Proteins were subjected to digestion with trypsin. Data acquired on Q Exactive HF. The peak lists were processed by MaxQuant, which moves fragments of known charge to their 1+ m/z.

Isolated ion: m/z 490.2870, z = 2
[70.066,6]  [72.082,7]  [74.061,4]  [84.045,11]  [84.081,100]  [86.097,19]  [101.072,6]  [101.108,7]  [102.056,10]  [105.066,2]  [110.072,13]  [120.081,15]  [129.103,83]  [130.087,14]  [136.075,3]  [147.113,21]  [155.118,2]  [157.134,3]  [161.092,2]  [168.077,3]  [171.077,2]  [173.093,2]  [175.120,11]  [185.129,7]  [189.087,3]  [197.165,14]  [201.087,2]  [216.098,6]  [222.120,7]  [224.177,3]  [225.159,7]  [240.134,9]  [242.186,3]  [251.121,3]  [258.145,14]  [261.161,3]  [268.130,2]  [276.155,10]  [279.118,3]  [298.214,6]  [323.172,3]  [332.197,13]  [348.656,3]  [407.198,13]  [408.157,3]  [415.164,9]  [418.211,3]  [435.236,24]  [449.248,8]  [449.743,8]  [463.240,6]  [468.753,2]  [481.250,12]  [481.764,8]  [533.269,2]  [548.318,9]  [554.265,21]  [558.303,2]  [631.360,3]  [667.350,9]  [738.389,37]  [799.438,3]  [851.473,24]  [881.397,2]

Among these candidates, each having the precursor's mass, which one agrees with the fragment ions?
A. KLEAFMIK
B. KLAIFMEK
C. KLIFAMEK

B, KLAIFMEK.

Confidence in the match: very high
Assignments: immonium E-H2O = 84.05; immonium K-NH3 = 84.08; immonium L/I = 86.10; a1 = 101.11; immonium E = 102.06; immonium F = 120.08; y1-H2O = 129.10; y1-NH3 = 130.09; y1 = 147.11; b2-H2O = 224.18; b2-NH3 = 225.16; b2 = 242.19; y2-H2O = 258.15; y2 = 276.16; internal-LAI = 298.21; internal-AIF = 332.20; y3 = 407.20; internal-FME = 408.16; internal-AIFM = 463.24; y4 = 554.27; y5 = 667.35; y6 = 738.39; y7 = 851.47